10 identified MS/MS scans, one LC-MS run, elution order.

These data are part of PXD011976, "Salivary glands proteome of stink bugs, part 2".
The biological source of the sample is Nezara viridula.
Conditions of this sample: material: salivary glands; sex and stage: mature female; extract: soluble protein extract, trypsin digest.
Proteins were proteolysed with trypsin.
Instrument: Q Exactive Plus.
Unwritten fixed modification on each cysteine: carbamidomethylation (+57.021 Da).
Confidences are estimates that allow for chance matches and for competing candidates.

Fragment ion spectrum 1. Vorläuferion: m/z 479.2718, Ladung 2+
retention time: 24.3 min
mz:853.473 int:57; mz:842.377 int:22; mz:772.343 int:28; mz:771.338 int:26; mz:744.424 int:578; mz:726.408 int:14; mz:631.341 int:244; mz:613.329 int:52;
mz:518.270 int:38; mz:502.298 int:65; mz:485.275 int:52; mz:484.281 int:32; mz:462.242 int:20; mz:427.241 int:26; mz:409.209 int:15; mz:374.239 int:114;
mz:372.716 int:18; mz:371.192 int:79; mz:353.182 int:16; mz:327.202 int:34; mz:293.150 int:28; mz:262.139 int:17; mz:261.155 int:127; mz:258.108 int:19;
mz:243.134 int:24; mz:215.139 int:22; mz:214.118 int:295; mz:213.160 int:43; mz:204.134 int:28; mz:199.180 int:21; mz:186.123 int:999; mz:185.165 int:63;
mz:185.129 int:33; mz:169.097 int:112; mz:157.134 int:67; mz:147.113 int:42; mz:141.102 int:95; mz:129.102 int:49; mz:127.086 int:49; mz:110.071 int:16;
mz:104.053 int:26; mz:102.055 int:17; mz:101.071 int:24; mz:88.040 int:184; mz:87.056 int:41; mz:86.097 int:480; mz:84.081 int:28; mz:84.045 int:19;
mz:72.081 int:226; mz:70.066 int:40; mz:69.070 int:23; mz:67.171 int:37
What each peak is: 72.08 imm V, 84.05 imm E-H2O, 84.08 imm K-NH3, 86.10 imm L/I, 87.06 a1, 101.07 imm Q, 102.06 imm E, 129.10 y1-H2O, 147.11 y1, 185.17 int. VI-CO, 186.12 a2, 204.13 y2, 213.16 int. VI, 214.12 b2, 215.14 int. IE-CO, 243.13 int. IE, 258.11 int. EQ, 261.16 y3, 327.20 b3, 353.18 int. IEQ-H2O, 371.19 int. IEQ, 372.72 y7²⁺, 374.24 y4, 485.28 y5-NH3, 502.30 y5, 613.33 y6-H2O, 631.34 y6, 726.41 y7-H2O, 744.42 y7
Top hit: NVIEQLGGK (99%)
PTMs: none
Molecular formula: C41H72N12O14
Calculated monoisotopic mass: 956.5291 Da

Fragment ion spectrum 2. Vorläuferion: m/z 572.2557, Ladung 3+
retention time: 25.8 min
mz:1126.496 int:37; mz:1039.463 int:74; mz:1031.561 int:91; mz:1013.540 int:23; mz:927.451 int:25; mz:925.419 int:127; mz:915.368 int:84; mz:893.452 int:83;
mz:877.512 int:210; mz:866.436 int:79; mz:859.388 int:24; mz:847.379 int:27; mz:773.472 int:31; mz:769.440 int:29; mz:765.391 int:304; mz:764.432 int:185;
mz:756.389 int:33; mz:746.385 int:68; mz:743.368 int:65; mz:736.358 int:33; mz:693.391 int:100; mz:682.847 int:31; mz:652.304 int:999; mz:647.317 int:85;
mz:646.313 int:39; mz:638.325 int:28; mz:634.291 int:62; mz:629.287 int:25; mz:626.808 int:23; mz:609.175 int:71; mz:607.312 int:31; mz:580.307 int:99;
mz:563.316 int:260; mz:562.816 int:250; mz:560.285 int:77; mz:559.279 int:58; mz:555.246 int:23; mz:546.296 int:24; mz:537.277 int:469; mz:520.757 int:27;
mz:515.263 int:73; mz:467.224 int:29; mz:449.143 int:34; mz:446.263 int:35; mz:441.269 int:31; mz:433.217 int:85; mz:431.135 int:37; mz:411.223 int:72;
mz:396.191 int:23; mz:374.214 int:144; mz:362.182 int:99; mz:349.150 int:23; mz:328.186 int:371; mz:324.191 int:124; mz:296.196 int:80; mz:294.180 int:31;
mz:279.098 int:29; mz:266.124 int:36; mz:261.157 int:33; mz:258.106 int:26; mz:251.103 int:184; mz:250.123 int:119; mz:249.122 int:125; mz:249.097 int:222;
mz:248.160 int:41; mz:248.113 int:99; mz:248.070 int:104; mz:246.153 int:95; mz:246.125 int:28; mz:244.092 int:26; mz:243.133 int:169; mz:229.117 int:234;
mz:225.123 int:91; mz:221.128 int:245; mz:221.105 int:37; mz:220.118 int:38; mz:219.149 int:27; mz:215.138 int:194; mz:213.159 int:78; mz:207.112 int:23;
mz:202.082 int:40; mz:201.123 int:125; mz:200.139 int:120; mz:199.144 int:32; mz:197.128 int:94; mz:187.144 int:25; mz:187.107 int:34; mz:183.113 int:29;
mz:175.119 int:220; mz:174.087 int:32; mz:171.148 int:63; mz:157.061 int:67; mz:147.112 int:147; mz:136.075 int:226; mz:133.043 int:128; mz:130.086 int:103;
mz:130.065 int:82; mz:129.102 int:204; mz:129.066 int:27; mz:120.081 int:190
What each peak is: 133.04 imm C(cam), 136.08 imm Y, 175.12 y1, 215.14 a2, 225.12 b2-H2O, 243.13 b2, 246.15 y2, 324.19 b3-H2O, 374.21 y3, 411.22 b4-H2O, 449.14 int. SCSN, 537.28 y4, 634.29 y5-H2O, 652.30 y5, 765.39 y6, 925.42 y7, 1039.46 y8, 1126.50 y9
Top hit: ELVSCSNCLDYQAR (99%)
PTMs: only the fixed ones
Molecular formula: C69H111N21O26S2
Calculated monoisotopic mass: 1713.7451 Da

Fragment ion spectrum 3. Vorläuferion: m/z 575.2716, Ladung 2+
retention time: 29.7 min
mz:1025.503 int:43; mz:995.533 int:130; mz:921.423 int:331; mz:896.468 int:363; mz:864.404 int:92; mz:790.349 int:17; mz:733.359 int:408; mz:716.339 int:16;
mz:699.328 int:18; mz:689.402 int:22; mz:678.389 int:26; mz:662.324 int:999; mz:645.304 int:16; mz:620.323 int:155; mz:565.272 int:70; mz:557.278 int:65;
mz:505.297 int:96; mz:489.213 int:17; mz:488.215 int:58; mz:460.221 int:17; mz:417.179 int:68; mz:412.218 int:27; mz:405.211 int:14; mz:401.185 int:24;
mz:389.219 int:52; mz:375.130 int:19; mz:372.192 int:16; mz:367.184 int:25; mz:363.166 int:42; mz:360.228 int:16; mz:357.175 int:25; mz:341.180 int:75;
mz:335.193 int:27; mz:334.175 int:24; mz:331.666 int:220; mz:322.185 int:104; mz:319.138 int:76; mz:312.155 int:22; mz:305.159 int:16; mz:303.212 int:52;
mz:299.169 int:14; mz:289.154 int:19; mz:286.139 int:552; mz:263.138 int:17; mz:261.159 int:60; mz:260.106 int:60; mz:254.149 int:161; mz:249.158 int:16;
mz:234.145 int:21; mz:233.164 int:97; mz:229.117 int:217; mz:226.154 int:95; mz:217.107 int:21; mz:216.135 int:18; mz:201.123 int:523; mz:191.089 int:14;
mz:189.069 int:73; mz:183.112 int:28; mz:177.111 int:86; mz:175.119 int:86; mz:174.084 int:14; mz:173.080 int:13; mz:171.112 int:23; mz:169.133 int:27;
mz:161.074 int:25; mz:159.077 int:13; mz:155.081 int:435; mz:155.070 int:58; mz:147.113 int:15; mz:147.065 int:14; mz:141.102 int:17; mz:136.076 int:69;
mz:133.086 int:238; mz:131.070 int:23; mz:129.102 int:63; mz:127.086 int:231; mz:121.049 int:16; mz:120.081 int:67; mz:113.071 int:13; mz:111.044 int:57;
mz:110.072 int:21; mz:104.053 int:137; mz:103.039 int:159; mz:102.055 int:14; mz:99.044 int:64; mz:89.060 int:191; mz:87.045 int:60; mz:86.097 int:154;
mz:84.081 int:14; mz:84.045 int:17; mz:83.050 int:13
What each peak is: 84.05 imm E-H2O, 86.10 imm L/I, 102.06 imm E, 104.05 imm M, 120.08 imm F, 161.07 int. GM-CO, 171.11 int. LG, 175.12 y1, 189.07 int. GM, 201.12 a2, 229.12 b2, 260.11 int. GMA, 286.14 b3, 305.16 y2-NH3, 322.19 y2, 331.67 y6²⁺, 367.18 y7²⁺, 417.18 b4, 460.22 a5, 488.22 b5, 565.27 y5, 662.32 y6, 716.34 y7-NH3, 733.36 y7, 864.40 y8, 921.42 y9
Top hit: DLGMAPGGEFR (99%)
PTMs: none
Molecular formula: C49H76N14O16S
Calculated monoisotopic mass: 1148.5284 Da
Probably co-isolated: GPVYIDGLTSK (2+, m/z 575.31): 147.11 y1, 155.08 b2, 234.15 y2, 254.15 b3, 335.19 y3, 505.30 y5, 620.32 y6, 896.47 y8, 995.53 y9

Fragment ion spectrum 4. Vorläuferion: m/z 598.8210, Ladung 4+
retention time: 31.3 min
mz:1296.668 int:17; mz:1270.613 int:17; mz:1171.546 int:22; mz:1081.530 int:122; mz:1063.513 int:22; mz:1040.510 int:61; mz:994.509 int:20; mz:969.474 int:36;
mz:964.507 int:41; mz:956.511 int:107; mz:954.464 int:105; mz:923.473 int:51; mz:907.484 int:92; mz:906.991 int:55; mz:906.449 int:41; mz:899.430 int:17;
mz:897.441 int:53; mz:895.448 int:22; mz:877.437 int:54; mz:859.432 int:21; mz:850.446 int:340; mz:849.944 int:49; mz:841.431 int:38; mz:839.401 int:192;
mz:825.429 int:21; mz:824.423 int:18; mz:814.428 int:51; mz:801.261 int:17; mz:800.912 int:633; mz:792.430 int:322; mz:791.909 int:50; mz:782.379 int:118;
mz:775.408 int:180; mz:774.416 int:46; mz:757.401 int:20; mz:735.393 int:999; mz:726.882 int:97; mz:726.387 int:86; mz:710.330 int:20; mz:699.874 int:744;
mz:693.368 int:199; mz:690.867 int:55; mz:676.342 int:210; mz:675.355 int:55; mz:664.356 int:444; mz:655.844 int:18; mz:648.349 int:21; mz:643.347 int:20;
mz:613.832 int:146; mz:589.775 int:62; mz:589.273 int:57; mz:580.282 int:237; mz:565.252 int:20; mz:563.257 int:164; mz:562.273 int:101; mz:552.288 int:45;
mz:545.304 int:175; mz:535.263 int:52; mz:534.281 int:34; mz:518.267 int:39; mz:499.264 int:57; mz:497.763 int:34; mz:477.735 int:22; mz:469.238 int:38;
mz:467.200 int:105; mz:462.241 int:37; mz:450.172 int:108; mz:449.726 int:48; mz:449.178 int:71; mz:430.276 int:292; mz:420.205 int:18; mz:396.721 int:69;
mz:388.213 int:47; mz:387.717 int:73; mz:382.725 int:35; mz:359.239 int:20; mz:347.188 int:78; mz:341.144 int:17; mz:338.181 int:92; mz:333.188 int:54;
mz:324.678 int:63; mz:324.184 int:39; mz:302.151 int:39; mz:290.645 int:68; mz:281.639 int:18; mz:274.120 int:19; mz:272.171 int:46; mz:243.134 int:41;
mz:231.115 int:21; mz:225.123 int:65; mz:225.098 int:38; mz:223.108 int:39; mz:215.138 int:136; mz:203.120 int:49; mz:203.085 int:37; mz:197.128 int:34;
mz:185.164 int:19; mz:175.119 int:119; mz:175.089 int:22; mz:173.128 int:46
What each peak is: 175.09 int. MA-CO, 175.12 y1, 203.09 int. MA, 203.12 int. VM-CO, 225.10 b2-H2O, 231.12 int. VM, 274.12 int. MAA, 281.64 b5-H2O²⁺, 290.65 b5²⁺, 302.15 int. VMA, 338.18 b6-H2O²⁺, 347.19 b6²⁺, 359.24 y3, 387.72 b7-H2O²⁺, 396.72 b7²⁺, 430.28 y4, 450.17 b4-NH3, 462.24 b8²⁺, 467.20 b4, 497.76 b9²⁺, 534.28 y15³⁺, 545.30 y5, 552.29 a5, 562.27 b5-H2O, 563.26 b5-NH3, 580.28 b5, 613.83 y11²⁺, 655.84 y12-NH3²⁺, 664.36 y12²⁺, 675.36 b6-H2O, 676.34 b6-NH3, 690.87 y13-H2O²⁺, 693.37 b6, 699.87 y13²⁺, 726.39 y14-H2O²⁺, 726.88 y14-NH3²⁺, 735.39 y14²⁺, 774.42 b7-H2O, 775.41 b7-NH3, 791.91 y15-H2O²⁺, 792.43 b7, 800.91 y15²⁺, 824.42 b15²⁺, 850.45 y16²⁺, 859.43 b16-NH3²⁺, 906.45 b8-NH3, 906.99 y17²⁺, 923.47 b8, 956.51 y9, 994.51 b9
Top hit: QNSHIIVMAATNRPNSIDAALR (99%)
PTMs: none
Molecular formula: C100H170N34O32S
Calculated monoisotopic mass: 2391.2441 Da

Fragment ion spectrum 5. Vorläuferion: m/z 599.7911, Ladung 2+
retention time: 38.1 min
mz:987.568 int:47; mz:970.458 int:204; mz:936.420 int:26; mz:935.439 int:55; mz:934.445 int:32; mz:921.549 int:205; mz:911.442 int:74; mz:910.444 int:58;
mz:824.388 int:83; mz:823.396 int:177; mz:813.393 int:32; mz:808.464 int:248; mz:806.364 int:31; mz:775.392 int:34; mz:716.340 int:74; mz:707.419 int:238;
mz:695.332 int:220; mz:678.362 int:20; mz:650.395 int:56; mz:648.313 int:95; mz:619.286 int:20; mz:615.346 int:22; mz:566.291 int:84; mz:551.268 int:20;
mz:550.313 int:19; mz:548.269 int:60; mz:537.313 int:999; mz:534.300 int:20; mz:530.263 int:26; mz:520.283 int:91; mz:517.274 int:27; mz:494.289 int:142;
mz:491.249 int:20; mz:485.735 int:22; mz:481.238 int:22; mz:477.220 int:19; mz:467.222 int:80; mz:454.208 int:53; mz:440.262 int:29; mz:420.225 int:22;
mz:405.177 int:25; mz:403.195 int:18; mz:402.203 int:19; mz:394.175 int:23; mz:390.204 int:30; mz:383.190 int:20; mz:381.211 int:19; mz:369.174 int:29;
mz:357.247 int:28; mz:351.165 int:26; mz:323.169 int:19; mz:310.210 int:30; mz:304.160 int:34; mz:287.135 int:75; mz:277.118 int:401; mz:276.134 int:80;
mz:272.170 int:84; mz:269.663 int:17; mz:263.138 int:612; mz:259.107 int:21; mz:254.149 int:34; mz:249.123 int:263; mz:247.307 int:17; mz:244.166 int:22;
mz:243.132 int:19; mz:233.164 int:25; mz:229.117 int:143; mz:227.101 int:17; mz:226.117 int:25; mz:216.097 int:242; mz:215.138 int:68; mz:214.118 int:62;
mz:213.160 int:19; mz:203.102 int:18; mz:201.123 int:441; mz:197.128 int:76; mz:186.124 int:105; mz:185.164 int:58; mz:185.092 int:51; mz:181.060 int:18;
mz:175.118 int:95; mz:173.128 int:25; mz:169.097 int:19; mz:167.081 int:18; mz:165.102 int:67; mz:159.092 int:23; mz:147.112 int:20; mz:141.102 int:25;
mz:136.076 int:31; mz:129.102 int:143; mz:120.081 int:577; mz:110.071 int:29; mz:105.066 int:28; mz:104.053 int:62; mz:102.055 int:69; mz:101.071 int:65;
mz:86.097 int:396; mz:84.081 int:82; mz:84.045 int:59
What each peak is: 84.05 imm E-H2O, 86.10 imm L/I, 101.07 imm Q, 102.06 imm E, 120.08 imm F, 136.08 imm Y, 175.12 y1, 201.12 a2, 229.12 b2, 287.14 y2-NH3, 304.16 y2, 403.20 y6-H2O²⁺, 405.18 int. FQE, 467.22 y3, 477.22 y7-NH3²⁺, 485.74 y7²⁺, 566.29 y4, 695.33 y5, 806.36 y6-NH3, 823.40 y6, 970.46 y7
Top hit: DIFQEVYER (99%)
PTMs: none
Molecular formula: C54H79N13O18
Calculated monoisotopic mass: 1197.5666 Da

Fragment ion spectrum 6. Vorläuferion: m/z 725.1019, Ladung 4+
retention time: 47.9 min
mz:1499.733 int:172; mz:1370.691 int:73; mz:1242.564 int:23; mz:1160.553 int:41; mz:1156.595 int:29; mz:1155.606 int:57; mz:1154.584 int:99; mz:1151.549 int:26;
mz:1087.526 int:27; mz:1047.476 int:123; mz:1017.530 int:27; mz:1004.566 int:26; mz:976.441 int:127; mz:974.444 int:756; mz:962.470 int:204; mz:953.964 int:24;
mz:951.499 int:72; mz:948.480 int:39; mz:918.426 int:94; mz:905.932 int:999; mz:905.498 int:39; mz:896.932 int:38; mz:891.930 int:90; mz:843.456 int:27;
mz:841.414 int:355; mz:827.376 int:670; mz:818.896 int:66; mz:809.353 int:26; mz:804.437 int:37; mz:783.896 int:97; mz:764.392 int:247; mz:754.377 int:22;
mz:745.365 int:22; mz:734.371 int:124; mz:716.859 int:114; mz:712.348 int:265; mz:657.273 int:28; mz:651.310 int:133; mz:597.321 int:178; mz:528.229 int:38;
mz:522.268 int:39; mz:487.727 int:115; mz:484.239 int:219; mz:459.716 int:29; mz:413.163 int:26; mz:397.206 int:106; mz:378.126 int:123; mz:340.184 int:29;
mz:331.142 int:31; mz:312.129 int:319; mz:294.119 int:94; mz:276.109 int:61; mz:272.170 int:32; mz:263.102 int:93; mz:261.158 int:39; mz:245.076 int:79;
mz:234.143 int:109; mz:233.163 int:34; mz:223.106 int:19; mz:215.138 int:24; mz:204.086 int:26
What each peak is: 233.16 int. IF-CO, 234.14 y2, 245.08 int. DE, 261.16 int. IF, 263.10 int. FD, 294.12 b3-H2O, 312.13 b3, 340.18 int. PIE, 378.13 int. FDD, 397.21 y3, 484.24 y4, 487.73 y8²⁺, 522.27 b5, 528.23 int. PSEVD, 597.32 y5, 651.31 b6, 657.27 int. PSEVDE, 712.35 y6, 734.37 b14²⁺, 764.39 b7, 783.90 b15²⁺, 827.38 y7, 841.41 b16²⁺, 896.93 b17-H2O²⁺, 905.93 b17²⁺, 962.47 b18²⁺, 974.44 y8, 1017.53 b10, 1087.53 y9, 1154.58 b11
Top hit: SSHPIEIPVGHPSEVDEIFDDISYSK (99%)
PTMs: none
Molecular formula: C129H193N31O45
Calculated monoisotopic mass: 2896.3767 Da

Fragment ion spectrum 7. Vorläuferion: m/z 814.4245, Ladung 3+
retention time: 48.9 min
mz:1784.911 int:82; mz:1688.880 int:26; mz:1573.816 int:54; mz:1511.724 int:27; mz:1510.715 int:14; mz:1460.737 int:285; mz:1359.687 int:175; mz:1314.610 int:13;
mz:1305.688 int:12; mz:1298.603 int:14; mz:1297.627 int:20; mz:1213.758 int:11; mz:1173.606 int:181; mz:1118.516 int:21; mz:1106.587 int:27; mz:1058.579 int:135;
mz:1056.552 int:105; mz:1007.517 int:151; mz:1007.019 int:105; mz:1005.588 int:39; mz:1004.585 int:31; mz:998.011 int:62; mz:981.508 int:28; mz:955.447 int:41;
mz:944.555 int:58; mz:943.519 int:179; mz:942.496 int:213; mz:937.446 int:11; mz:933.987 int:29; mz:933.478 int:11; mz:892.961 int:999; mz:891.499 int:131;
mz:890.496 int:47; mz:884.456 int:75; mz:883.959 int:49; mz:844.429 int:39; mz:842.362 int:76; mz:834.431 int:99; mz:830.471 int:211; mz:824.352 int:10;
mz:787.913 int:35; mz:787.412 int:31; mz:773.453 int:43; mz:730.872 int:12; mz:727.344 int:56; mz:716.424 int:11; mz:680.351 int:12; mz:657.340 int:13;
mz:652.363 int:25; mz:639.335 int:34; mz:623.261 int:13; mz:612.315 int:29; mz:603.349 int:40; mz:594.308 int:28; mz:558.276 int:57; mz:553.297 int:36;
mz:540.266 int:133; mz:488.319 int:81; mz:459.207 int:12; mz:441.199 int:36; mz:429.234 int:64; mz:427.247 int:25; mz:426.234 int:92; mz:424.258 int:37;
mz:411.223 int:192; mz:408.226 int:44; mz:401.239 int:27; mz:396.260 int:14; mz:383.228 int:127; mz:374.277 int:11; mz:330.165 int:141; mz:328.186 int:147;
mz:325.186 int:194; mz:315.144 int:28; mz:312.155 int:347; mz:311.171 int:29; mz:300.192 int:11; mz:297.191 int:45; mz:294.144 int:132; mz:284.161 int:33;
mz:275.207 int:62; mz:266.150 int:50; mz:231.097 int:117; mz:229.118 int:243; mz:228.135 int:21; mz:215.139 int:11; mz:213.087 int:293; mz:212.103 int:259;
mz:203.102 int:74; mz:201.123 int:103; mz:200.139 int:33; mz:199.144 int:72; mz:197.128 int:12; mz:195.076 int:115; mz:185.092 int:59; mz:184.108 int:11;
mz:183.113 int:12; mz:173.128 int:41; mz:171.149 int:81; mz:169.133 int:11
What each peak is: 169.13 int. VP-CO, 171.15 int. VV-CO, 173.13 int. TV-CO, 183.11 int. TV-H2O, 184.11 int. PN-CO, 197.13 int. VP, 199.14 int. VV, 200.14 int. NI-CO, 201.12 int. TV, 203.10 a2, 212.10 int. PN, 213.09 b2-H2O, 215.14 int. IT, 228.14 int. NI, 229.12 int. VE, 231.10 b2, 275.21 y2, 300.19 int. TVV, 311.17 int. VPN, 312.16 b3-H2O, 325.19 int. PNI, 328.19 int. VVE, 330.17 b3, 374.28 y3, 401.24 a4, 411.22 b4-H2O, 424.26 int. VPNI, 426.23 int. PNIT, 429.23 b4, 488.32 y4, 540.27 b5-H2O, 558.28 b5, 603.35 y5, 612.32 int. PNITW, 639.34 b6-H2O, 657.34 b6, 680.35 y12²⁺, 716.42 y6, 727.34 int. PNITWD, 730.87 y13²⁺, 773.45 y7, 787.41 y14²⁺, 787.91 y14²⁺ iso1, 830.47 y8, 844.43 y15²⁺, 883.96 y16-H2O²⁺, 884.46 y16-NH3²⁺, 892.96 y16²⁺, 933.48 y17-H2O²⁺, 933.99 y17-NH3²⁺, 942.50 y17²⁺, 998.01 y18-H2O²⁺, 1007.02 y18²⁺, 1007.52 y18²⁺ iso1, 1056.55 y19²⁺, 1058.58 y10, 1173.61 y11, 1359.69 y12, 1460.74 y13, 1573.82 y14, 1784.91 y16
Top hit: ETVVEVPNITWDDIGGLDNVKK (99%)
PTMs: none
Molecular formula: C108H173N27O37
Calculated monoisotopic mass: 2440.2486 Da

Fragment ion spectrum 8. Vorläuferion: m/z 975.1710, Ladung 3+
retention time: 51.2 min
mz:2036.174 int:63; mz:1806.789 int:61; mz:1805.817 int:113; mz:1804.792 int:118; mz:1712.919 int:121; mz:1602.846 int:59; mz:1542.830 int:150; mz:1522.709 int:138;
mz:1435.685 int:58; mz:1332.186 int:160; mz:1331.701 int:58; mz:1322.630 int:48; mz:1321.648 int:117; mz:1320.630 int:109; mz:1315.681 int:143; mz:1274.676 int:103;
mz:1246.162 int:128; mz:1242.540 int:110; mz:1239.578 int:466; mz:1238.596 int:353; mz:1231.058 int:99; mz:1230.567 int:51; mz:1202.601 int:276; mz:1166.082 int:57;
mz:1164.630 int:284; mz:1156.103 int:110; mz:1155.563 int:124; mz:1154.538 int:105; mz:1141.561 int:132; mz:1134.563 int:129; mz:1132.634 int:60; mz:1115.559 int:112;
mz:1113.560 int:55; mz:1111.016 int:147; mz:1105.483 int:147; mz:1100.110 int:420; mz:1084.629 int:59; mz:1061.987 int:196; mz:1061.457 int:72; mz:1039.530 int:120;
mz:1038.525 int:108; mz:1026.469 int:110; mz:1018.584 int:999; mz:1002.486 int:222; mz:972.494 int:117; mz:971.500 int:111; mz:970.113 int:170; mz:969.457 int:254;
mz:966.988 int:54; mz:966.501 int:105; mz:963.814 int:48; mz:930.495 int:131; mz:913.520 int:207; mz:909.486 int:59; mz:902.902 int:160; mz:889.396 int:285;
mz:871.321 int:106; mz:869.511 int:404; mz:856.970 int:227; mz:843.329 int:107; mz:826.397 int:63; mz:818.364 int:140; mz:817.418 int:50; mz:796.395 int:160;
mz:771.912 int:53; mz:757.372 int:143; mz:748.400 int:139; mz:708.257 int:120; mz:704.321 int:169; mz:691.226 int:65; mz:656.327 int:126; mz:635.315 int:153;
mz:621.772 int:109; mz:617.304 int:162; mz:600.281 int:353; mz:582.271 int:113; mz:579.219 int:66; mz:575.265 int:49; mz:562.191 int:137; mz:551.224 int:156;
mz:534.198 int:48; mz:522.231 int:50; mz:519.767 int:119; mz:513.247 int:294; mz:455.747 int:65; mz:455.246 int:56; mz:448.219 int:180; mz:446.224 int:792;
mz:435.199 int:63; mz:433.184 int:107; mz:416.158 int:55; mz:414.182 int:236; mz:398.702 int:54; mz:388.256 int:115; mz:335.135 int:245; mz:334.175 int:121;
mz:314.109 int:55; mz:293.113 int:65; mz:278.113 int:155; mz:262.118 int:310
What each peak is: 262.12 b2, 335.14 int. NGY, 388.26 y4, 416.16 b4-NH3, 433.18 b4, 579.22 b5-NH3, 708.26 b6-NH3, 771.91 y15²⁺, 856.97 y17²⁺, 869.51 y9, 871.32 b7-NH3, 913.52 y18²⁺, 1018.58 y20²⁺, 1084.63 y11, 1100.11 y21²⁺, 1156.10 y22-NH3²⁺, 1164.63 y22²⁺, 1246.16 y23²⁺, 1274.68 y24²⁺, 1331.70 y25²⁺, 1522.71 b14-NH3, 1542.83 y15, 1712.92 y17, 2036.17 y20
Top hit: FNNGYEYPILGLGTWNSKPGEVVAAVK (90%)
PTMs: none
Molecular formula: C136H203N33O39
Calculated monoisotopic mass: 2922.4916 Da

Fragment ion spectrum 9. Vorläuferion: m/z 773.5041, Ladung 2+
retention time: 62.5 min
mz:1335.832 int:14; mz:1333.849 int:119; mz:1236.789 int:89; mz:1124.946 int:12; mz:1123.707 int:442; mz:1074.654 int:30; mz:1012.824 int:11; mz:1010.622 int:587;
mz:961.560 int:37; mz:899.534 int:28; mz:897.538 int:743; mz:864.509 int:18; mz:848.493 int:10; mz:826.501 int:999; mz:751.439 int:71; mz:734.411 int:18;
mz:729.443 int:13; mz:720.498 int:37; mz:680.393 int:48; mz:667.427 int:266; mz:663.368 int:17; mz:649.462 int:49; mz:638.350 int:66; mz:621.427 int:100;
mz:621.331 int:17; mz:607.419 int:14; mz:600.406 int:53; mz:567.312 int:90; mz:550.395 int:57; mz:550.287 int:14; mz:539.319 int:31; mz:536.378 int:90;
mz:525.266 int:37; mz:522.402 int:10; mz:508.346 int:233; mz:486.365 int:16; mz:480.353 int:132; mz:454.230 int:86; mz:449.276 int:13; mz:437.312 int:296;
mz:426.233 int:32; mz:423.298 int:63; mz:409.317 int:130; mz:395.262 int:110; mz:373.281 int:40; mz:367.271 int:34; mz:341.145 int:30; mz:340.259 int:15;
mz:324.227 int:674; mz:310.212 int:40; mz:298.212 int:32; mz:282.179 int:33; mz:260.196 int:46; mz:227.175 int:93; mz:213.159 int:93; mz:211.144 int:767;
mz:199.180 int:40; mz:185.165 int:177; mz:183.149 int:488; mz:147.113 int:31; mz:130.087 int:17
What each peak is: 130.09 y1-NH3, 147.11 y1, 183.15 int. PL-CO, 185.17 a2, 199.18 int. LL-CO, 211.14 int. PL, 213.16 b2, 227.18 int. LL, 260.20 y2, 282.18 int. LAP, 298.21 int. LLA, 310.21 b3, 324.23 int. PLL, 340.26 int. LLL, 341.15 int. PEN, 373.28 y3, 395.26 int. LLAP, 423.30 b4, 437.31 int. PLLL, 449.28 y8²⁺, 454.23 int. PENL, 486.37 y4, 508.35 int. PLLLA, 536.38 b5, 567.31 int. PENLI, 600.41 y5, 649.46 b6, 667.43 y12²⁺, 680.39 int. PENLIL, 720.50 b7, 729.44 y6, 826.50 y7, 897.54 y8, 1010.62 y9, 1123.71 y10, 1236.79 y11, 1333.85 y12
Top hit: LVPLLLAPENLILK (99%)
PTMs: none
Molecular formula: C75H132N16O18
Calculated monoisotopic mass: 1544.9906 Da

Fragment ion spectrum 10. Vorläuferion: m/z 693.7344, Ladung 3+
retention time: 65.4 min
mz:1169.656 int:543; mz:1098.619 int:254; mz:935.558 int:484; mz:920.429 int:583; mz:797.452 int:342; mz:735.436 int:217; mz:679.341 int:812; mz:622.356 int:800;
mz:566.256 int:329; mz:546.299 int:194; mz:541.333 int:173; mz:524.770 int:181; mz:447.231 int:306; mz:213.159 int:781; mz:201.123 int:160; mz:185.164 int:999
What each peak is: 185.16 a2, 201.12 y2-NH3, 213.16 b2, 541.33 b6, 622.36 y5, 735.44 y6, 797.45 b9, 935.56 y8, 1098.62 y9, 1169.66 y10
Top hit: VIVTGAAGQIAYSLIYQLAK (90%)
PTMs: none
Molecular formula: C97H159N23O27
Calculated monoisotopic mass: 2078.1776 Da